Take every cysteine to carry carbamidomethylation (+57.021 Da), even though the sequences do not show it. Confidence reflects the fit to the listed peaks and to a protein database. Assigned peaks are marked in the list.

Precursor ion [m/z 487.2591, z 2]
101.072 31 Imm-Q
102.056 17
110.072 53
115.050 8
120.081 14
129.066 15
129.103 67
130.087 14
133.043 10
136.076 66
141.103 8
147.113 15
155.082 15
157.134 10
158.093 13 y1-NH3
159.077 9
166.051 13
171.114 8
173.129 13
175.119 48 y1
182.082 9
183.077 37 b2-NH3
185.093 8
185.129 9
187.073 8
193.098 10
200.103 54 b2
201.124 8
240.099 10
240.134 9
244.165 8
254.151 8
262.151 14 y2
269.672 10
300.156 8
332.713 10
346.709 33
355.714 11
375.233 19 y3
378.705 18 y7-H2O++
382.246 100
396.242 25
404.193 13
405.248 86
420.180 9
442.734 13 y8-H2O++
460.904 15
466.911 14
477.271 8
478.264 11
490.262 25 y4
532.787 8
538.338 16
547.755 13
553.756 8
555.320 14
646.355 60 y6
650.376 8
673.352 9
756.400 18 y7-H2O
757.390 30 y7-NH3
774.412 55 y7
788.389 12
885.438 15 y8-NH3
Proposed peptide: AQQGVDISR - 99%
Chemical formula: C39H68N14O15
Intensity explained: 34%
Cleavages seen: 6 of 8
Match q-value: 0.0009
Measured neutral mass: 972.504 Da
Termini: one end was not made by the enzyme
Order not shown by the fragments: A1-Q2, G4-V5

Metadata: Enzyme used for proteolysis: trypsin. Spectra were recorded on Q Exactive using HCD fragmentation.